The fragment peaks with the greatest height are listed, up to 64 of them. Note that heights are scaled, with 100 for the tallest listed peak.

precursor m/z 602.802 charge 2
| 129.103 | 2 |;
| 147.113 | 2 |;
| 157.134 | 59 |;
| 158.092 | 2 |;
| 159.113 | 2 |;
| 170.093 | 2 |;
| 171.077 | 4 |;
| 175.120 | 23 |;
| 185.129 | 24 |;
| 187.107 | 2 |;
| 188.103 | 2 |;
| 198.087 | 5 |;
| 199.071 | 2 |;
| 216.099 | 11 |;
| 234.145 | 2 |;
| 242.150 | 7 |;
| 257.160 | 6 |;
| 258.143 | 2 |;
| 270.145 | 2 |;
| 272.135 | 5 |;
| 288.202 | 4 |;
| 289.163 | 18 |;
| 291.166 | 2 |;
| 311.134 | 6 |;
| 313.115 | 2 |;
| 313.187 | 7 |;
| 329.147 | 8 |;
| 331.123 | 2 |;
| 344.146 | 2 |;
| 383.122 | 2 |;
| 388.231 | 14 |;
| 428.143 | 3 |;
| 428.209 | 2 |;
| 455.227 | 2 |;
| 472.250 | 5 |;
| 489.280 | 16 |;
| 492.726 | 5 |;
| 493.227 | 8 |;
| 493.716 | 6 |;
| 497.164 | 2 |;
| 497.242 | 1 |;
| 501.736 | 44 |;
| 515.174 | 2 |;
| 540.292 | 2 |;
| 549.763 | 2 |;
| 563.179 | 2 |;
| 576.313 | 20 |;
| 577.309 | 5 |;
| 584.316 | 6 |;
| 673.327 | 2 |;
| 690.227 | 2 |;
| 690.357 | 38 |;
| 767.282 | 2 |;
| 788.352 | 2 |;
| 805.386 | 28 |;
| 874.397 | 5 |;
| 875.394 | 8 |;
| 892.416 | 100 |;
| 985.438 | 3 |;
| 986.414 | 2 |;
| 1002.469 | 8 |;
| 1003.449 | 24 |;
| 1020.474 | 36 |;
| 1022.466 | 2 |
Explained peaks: 175.120 y1 +R | 289.163 y2 +N | 388.231 y3 +V | 489.280 y4 +T | 576.313 y5 +S | 690.357 y6 +N | 805.386 y7 +D | 892.416 y8 +S | 1020.474 y9 +Q | 185.129 b2 +AL | 313.187 b3 +Q | 158.092 y1-NH3 | 272.135 y2-NH3 | 472.250 y4-NH3 | 673.327 y6-NH3 | 788.352 y7-NH3 | 874.397 y8-H2O | 875.394 y8-NH3 | 1002.469 y9-H2O | 1003.449 y9-NH3 | 501.736 y9-H2O^2+ | 497.242 b5-H2O | 157.134 a2 | 188.103 internal-QS-CO | 198.087 internal-QS-H2O | 216.099 internal-QS | 242.150 internal-LQ
Proposed peptide: ALQSDNSTVNR, 0.99
Modified residues: none; Explained intensity: 82%; Bond coverage: 9 of 10; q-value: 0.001; Neutral mass: 1203.589 Da; Cleavage: one end was not made by the enzyme; Order not fixed by the main ion series: A1-L2

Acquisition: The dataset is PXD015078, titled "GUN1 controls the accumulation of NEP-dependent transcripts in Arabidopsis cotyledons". The sample comes from Arabidopsis thaliana. The sample: strain: Col-0; genotype: wild type; material: seedlings (cotyledons); treatment: lincomycin; time: 6 days after sowing; extract: soluble protein fraction. The protease used was trypsin. Data acquired on Q Exactive.